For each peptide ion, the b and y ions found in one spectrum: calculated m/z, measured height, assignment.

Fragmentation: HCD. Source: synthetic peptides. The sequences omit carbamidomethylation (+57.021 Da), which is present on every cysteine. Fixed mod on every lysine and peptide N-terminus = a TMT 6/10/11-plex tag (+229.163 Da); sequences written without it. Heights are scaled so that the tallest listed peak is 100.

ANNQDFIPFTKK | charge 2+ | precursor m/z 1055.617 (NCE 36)
	301.21 / 14 [b1]
	376.28 / 15 [y1]
	415.25 / 10 [b2]
	529.29 / 8 [b3]
	657.35 / 9 [b4]
	669.93 / 4 [y7++]
	733.53 / 12 [y2]
	772.38 / 55 [b5]
	834.58 / 9 [y3]
	867.98 / 4 [b11++]
	905.52 / 4 [y11++]
	919.45 / 45 [b6]
	981.65 / 4 [y4]
	1032.53 / 43 [b7]
	1078.70 / 100 [y5]
	1191.79 / 10 [y6]
	1276.65 / 2 [b9]
	1338.85 / 13 [y7]
	1377.70 / 2 [b10]
	1453.88 / 5 [y8]
	1810.03 / 2 [y11]

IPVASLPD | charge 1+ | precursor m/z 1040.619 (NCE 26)
	231.10 / 2 [y2]
	343.25 / 28 [b1]
	539.38 / 9 [b3]
	610.41 / 15 [b4]
	697.44 / 29 [b5]
	698.37 / 25 [y7]
	810.53 / 100 [b6]
	907.58 / 2 [b7]

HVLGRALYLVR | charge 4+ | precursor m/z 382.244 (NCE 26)
	175.12 / 11 [y1]
	184.12 / 13 [b1++]
	194.14 / 1 [y3++]
	233.65 / 4 [b2++]
	274.19 / 9 [y2]
	288.52 / 1 [b6+++]
	326.21 / 3 [b7+++]
	367.23 / 60 [b1]
	380.57 / 2 [b8+++]
	387.27 / 11 [y3]
	432.27 / 2 [b6++]
	466.30 / 15 [b2]
	474.29 / 63 [y8++]
	488.82 / 12 [b7++]
	530.83 / 100 [y9++]
	550.33 / 6 [y4]
	570.35 / 12 [b8++]
	580.37 / 14 [y10++]
	626.89 / 3 [b9++]
	734.46 / 3 [y6]

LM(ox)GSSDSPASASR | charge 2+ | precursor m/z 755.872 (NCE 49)
	175.12 / 94 [y1]
	262.15 / 18 [y2]
	333.19 / 23 [y3]
	343.25 / 68 [b1]
	420.22 / 14 [y4]
	490.29 / 4 [b2]
	491.26 / 5 [y5]
	547.31 / 4 [b3]
	588.31 / 35 [y6]
	634.34 / 3 [b4]
	675.34 / 100 [y7]
	721.38 / 1 [b5]
	790.37 / 8 [y8]
	836.40 / 6 [b6]
	877.40 / 8 [y9]
	923.43 / 4 [b7]
	964.43 / 3 [y10]
	1021.45 / 10 [y11]

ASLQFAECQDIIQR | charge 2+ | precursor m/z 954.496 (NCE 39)
	175.12 / 65 [y1]
	301.21 / 67 [b1]
	303.18 / 18 [y2]
	388.24 / 88 [b2]
	416.26 / 19 [y3]
	501.32 / 44 [b3]
	529.35 / 100 [y4]
	629.38 / 69 [b4]
	644.37 / 8 [y5]
	772.43 / 5 [y6]
	776.45 / 28 [b5]
	847.49 / 21 [b6]
	932.46 / 16 [y7]
	976.53 / 21 [b7]
	1061.50 / 7 [y8]
	1132.54 / 12 [y9]
	1136.56 / 3 [b8]
	1264.62 / 1 [b9]
	1279.61 / 11 [y10]
	1379.65 / 10 [b10]
	1407.67 / 4 [y11]
	1520.75 / 2 [y12]
	1607.78 / 2 [y13]

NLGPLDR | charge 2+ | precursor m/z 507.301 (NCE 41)
	175.12 / 100 [y1]
	290.15 / 5 [y2]
	344.21 / 46 [b1]
	403.23 / 1 [y3]
	457.30 / 23 [b2]
	500.28 / 8 [y4]
	514.32 / 76 [b3]
	557.30 / 16 [y5]
	611.37 / 4 [b4]
	670.39 / 11 [y6]
	724.46 / 7 [b5]
	839.48 / 16 [b6]

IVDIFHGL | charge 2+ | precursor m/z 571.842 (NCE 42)
	132.10 / 1 [y1]
	189.12 / 1 [y2]
	326.18 / 17 [y3]
	343.25 / 14 [b1]
	442.32 / 8 [b2]
	473.25 / 1 [y4]
	557.35 / 100 [b3]
	670.43 / 37 [b4]
	817.50 / 16 [b5]

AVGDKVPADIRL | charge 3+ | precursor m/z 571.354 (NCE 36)
	288.20 / 29 [y2]
	301.21 / 6 [b1]
	400.28 / 4 [b2]
	401.29 / 74 [y3]
	465.29 / 8 [b5++]
	514.83 / 16 [b6++]
	563.36 / 1 [b7++]
	570.87 / 6 [y8++]
	598.87 / 4 [b8++]
	656.39 / 74 [b9++]
	656.89 / 100 [y10++]
	684.40 / 3 [y6]
	706.43 / 1 [y11++]
	712.93 / 2 [b10++]

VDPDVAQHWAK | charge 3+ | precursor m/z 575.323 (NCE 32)
	317.20 / 1 [y3++]
	329.24 / 4 [b1]
	376.28 / 32 [y1]
	385.73 / 42 [y4++]
	444.27 / 44 [b2]
	447.31 / 94 [y2]
	449.76 / 2 [y5++]
	485.28 / 6 [y6++]
	534.81 / 21 [y7++]
	541.32 / 2 [b3]
	546.29 / 37 [b8++]
	633.39 / 100 [y3]
	639.33 / 12 [b9++]
	640.85 / 23 [y9++]
	656.35 / 56 [b4]
	674.85 / 6 [b10++]
	698.36 / 4 [y10++]
	755.41 / 25 [b5]
	770.45 / 28 [y4]
	826.45 / 33 [b6]
	898.51 / 4 [y5]
	954.51 / 68 [b7]
	969.55 / 3 [y6]
	1091.57 / 2 [b8]

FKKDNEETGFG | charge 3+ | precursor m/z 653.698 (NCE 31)
	223.11 / 72 [y2]
	280.13 / 9 [y3]
	367.75 / 6 [b2++]
	377.24 / 6 [b1]
	381.18 / 12 [y4]
	603.89 / 100 [b4++]
	660.92 / 9 [b5++]
	725.44 / 12 [b6++]
	753.30 / 6 [y7]
	789.96 / 37 [b7++]
	791.93 / 6 [y10++]
	840.48 / 25 [b8++]
	868.99 / 84 [b9++]

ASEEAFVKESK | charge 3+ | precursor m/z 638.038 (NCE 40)
	301.21 / 70 [b1]
	376.28 / 46 [y1]
	388.24 / 36 [b2]
	463.31 / 100 [y2]
	475.31 / 30 [y4++]
	517.28 / 57 [b3]
	524.84 / 29 [y5++]
	592.35 / 75 [y3]
	598.38 / 33 [y6++]
	633.89 / 43 [y7++]
	646.32 / 95 [b4]
	660.88 / 30 [b8++]
	698.42 / 25 [y8++]
	717.36 / 90 [b5]
	725.40 / 38 [b9++]
	762.94 / 14 [y9++]
	768.92 / 10 [b10++]
	806.45 / 41 [y10++]
	864.43 / 68 [b6]
	949.61 / 23 [y4]
	963.50 / 32 [b7]
	1048.68 / 7 [y5]
	1195.75 / 6 [y6]